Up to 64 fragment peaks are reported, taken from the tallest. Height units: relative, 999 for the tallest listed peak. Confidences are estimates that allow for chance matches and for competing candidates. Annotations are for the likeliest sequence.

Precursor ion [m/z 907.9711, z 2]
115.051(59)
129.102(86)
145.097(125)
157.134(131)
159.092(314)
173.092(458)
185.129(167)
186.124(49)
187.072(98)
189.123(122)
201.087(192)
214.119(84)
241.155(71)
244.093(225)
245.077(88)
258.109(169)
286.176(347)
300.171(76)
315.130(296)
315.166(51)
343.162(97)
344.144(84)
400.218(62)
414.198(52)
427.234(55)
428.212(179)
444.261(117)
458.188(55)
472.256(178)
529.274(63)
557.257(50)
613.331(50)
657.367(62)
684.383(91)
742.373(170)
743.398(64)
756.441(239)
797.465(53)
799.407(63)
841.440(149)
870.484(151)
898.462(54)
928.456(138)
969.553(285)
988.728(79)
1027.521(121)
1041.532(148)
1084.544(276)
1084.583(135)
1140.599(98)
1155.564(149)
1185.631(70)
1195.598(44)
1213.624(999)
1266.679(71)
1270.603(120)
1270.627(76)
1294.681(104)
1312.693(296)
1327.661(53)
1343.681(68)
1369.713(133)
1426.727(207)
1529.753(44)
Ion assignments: 1213.624 b11, 173.092 b2, 286.176 b3, 159.092 immonium W, 315.130 int(GGEA), 1312.693 b12, 969.553 b9, 756.441 b7, 244.093 int(GGE), 1426.727 b14, 201.087 int(EA), 428.212 y5-H2O, 472.256 b4, 258.109 int(GEA), 185.129 int(AL), 870.484 b8, 1084.583 b10, 1369.713 b13, 157.134 int(AL-CO), 145.097 a2, 189.123 y2, 444.261 a4, 1294.681 b12-H2O, 187.072 int(GE), 343.162 int(EVGG), 245.077 int(DE), 214.119 int(VN), 344.144 int(VDE), 300.171 int(LW), 1185.631 a11, 1343.681 y14, 529.274 b5, 657.367 b6, 115.051 int(GG), 458.188 int(NVDE), 186.124 int(GK), 1529.753 y15
Best match: TALWGKVNVDEVGGEALG - 99%
Molecular formula: C80H127N21O27
Error: +3.6 ppm
Matched intensity: 72%
Observed mass: 1813.928 Da

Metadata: The sample originates from Homo sapiens. The study characterizes the low molecular weight peptidome of human wound fluids (sterile acute drainage fluid after mastectomy, and dressing fluid from non-infected and infected facial skin graft wounds) to find biomarkers and antimicrobial peptides. Experimental condition: material: wound fluid; method: Q Exactive HF-X, label free, data-dependent acquisition. The peptides were measured without protease digestion.